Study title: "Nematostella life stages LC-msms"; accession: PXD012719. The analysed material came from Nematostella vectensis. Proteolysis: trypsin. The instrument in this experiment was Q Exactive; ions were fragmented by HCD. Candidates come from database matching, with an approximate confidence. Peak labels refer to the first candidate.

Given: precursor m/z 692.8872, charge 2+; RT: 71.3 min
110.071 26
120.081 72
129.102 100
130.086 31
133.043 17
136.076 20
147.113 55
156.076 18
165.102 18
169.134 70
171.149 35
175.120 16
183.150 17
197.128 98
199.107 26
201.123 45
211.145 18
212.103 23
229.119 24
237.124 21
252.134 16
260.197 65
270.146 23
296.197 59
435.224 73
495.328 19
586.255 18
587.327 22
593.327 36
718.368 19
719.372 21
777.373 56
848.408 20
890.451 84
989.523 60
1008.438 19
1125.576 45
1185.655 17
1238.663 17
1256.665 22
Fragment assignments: y1 +K at 147.11; y2 +L at 260.20; y8 at 890.45; y9 +V at 989.52; y12 +GPL at 1256.67; b5 at 495.33; b11 at 1125.58; b12 +L at 1238.66; y1-H2O at 129.10; y1-NH3 at 130.09
Putative IDs:
1) KGPLVSLAEDDLK | 90%
Mods: none; Molecular formula: C61H105N15O21; Theoretical neutral mass: 1383.7609 Da; Precursor mass error: -0.8 ppm; Share of listed intensity explained: 34%; Taxon: Nematostella vectensis